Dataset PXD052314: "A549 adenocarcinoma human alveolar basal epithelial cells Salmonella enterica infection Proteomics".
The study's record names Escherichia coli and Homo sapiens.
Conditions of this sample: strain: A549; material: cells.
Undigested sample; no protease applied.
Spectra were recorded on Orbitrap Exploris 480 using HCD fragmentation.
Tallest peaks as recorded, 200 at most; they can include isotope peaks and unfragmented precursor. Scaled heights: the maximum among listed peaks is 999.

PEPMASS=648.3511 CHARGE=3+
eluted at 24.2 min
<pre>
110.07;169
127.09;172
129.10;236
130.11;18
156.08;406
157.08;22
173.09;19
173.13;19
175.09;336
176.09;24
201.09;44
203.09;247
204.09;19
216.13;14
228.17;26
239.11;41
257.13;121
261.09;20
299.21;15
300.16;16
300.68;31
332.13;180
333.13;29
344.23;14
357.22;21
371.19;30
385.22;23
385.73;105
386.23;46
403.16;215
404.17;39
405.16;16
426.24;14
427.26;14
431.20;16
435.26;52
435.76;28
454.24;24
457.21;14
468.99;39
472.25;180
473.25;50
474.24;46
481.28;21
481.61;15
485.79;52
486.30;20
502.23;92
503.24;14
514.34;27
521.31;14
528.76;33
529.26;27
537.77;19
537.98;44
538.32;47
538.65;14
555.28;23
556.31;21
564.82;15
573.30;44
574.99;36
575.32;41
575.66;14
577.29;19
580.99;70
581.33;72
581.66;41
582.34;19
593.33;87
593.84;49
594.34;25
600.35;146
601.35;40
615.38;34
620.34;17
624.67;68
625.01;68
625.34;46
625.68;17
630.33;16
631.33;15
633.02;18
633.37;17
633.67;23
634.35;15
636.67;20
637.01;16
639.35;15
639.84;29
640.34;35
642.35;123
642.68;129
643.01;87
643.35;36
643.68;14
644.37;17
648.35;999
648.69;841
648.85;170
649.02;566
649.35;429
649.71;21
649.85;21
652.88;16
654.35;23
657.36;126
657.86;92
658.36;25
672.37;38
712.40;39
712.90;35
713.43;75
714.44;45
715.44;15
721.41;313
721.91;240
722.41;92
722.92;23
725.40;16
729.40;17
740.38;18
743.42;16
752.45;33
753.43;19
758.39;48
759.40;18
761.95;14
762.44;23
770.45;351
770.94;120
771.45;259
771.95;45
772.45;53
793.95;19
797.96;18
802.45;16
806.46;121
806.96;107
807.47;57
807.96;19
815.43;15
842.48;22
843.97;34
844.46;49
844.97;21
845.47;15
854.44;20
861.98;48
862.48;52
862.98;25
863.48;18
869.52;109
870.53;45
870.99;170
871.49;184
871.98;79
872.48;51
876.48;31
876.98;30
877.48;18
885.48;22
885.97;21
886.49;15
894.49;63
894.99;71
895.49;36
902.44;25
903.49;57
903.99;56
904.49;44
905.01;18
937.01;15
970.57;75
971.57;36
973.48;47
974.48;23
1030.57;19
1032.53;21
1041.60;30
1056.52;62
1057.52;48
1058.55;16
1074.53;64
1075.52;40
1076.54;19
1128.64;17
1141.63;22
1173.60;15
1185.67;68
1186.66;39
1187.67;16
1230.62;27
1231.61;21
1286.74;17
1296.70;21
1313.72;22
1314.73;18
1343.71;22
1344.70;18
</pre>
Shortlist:
1. AMEAVKQGSATVGLKSKTH [99%]
Mods: none
Elemental formula: C82H143N25O27S
Monoisotopic mass: 1942.0306 Da
Mass error: +0.4 ppm
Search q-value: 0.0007
Species: Homo sapiens
Peak annotations: 110.07 is immonium H, 156.08 is y(1), 157.08 is y(1) iso1, 173.09 is int AT, 175.09 is a(2), 176.09 is a(2) iso1, 201.09 is int EA, 203.09 is b(2), 204.09 is b(2) iso1, 216.13 is int KS, 228.17 is int VK, 239.11 is y(2)-H2O, 257.13 is y(2), 261.09 is int ME, 299.21 is int AVK, 300.16 is int EAV, 300.68 is y(5)++, 332.13 is b(3), 333.13 is b(3) iso1, 344.23 is int KSK, 357.22 is y(6)++, 385.22 is y(3), 385.73 is y(7)++, 386.23 is y(7)++ iso1, 403.16 is b(4), 404.17 is b(4) iso1, 427.26 is int AVKQ, 431.20 is int MEAV, 435.26 is y(8)++, 435.76 is y(8)++ iso1, 454.24 is y(4)-H2O, 472.25 is y(4), 473.25 is y(4) iso1, 474.24 is a(5), 485.79 is y(9)++, 486.30 is y(9)++ iso1, 502.23 is b(5), 503.24 is b(5) iso1, 521.31 is y(10)++, 528.76 is b(11)-H2O++, 529.26 is b(11)-H2O++ iso1, 537.77 is b(11)++, 537.98 is y(16)+++, 538.32 is y(16)+++ iso1, 538.65 is y(16)+++ iso2, 556.31 is y(11)-NH3++, 564.82 is y(11)++, 580.99 is y(17)+++, 581.33 is y(17)+++ iso1, 581.66 is y(17)+++ iso2, 582.34 is y(5)-H2O, 593.33 is y(12)++, 593.84 is y(12)++ iso1, 594.34 is y(12)++ iso2, 600.35 is y(5), 601.35 is y(5) iso1, 624.67 is y(18)+++, 625.01 is y(18)+++ iso1, 625.34 is y(18)+++ iso2, 625.68 is y(18)+++ iso3, 630.33 is b(6), 642.35 is precursor-H2O+++, 642.68 is precursor-H2O+++ iso1, 643.01 is precursor-H2O+++ iso2, 643.35 is precursor-H2O+++ iso3, 648.35 is precursor+++, 648.69 is precursor+++ iso1, 649.02 is precursor+++ iso2, 649.35 is precursor+++ iso3, 657.36 is y(13)++, 657.86 is y(13)++ iso1, 658.36 is y(13)++ iso2, 712.40 is y(14)-H2O++, 712.90 is y(14)-H2O++ iso1, 713.43 is y(6), 721.41 is y(14)++, 721.91 is y(14)++ iso1, 722.41 is y(14)++ iso2, 722.92 is y(14)++ iso3, 740.38 is b(7)-H2O, 752.45 is y(7)-H2O, 753.43 is y(7)-NH3, 758.39 is b(7), 759.40 is b(7) iso1, 770.45 is y(7), 770.94 is y(15)++, 771.45 is y(7) iso1, 772.45 is y(7) iso2, 806.46 is y(16)++, 806.96 is y(16)++ iso1, 807.47 is y(16)++ iso2, 843.97 is b(17)++, 844.46 is b(17)++ iso1, 844.97 is b(17)++ iso2, 845.47 is b(17)++ iso3, 861.98 is y(17)-H2O++, 862.48 is y(17)-H2O++ iso1, 862.98 is y(17)-H2O++ iso2, 863.48 is y(17)-H2O++ iso3, 869.52 is y(8), 870.53 is y(8) iso1, 870.99 is y(17)++, 871.49 is y(17)++ iso1, 871.98 is y(17)++ iso2, 872.48 is y(17)++ iso3, 885.48 is b(18)-H2O++, 885.97 is b(18)-H2O++ iso1, 894.49 is b(18)++, 894.99 is b(18)++ iso1, 895.49 is b(18)++ iso2, 902.44 is b(9), 970.57 is y(9), 971.57 is y(9) iso1, 973.48 is b(10), 974.48 is b(10) iso1, 1041.60 is y(10), 1056.52 is b(11)-H2O, 1057.52 is b(11)-H2O iso1, 1074.53 is b(11), 1075.52 is b(11) iso1, 1128.64 is y(11), 1173.60 is b(12), 1230.62 is b(13), 1231.61 is b(13) iso1, 1313.72 is y(13), 1314.73 is y(13) iso1, 1343.71 is b(14), 1344.70 is b(14) iso1